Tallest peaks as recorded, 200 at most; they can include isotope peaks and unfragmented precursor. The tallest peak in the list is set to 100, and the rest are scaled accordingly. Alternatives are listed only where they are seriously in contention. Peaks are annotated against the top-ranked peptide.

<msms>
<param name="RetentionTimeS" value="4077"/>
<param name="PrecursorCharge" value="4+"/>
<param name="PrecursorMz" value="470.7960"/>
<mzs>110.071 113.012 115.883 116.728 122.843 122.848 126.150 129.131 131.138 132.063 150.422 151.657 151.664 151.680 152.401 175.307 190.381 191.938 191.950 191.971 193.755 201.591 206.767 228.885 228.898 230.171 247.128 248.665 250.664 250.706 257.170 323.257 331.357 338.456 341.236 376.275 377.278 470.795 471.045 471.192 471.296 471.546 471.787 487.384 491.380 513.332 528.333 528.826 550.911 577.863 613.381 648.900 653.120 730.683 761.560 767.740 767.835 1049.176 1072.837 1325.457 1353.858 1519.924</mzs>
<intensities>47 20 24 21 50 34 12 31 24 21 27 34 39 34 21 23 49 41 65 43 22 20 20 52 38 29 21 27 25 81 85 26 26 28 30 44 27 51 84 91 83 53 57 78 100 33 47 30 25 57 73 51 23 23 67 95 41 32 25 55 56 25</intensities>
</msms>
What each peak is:
y1	376.275
y2	513.332
y2 2+	257.170
b5 2+	528.333
b6 2+	577.863
b7 2+	613.381
b8 2+	648.900
prec 4+	470.795
imm(H)	110.071
cleaved tag	230.171
reporter ion	129.131
reporter ion	131.138
prec 4+ iso1	471.045
prec 4+ iso2	471.296
prec 4+ iso3	471.546
Interpretation: [TMT6plex]-EK[TMT6plex]PEIVAAAHK[TMT6plex]
Confidence: confident
PTMs: a TMT 6/10/11-plex tag on the N-terminus, a TMT 6/10/11-plex tag on K2 and a TMT 6/10/11-plex tag on K11; Chemical formula: C77[13C]12H149N18[15N]3O22; Calculated mass: 1879.1500 Da; Error: +2.6 ppm; Share of listed intensity explained: 30%; Cleavages seen: 6 of 10; Source protein: DNA-directed RNA polymerase subunit beta' (rpoC, A0A508ZAW6); Protein positions: 668-678; Protein's organism: Lacticaseibacillus rhamnosus; Residues the ladder does not order: E1-I5

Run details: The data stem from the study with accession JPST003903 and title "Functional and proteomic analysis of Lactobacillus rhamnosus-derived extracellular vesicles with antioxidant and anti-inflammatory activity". The biological source of the sample is Lacticaseibacillus rhamnosus. Sample details: strain: BS-Pro-8 (KCTC 15876BP); material: bacterial vesicles (extracellular vesicles and cell-derived vesicles, pooled); method: TMT 6-plex, nano-LC C18, Orbitrap Exploris 480; tmt channels: extracellular vesicles and cell-derived vesicles. Digestion protease: trypsin. For these spectra the fragmentation method was HCD.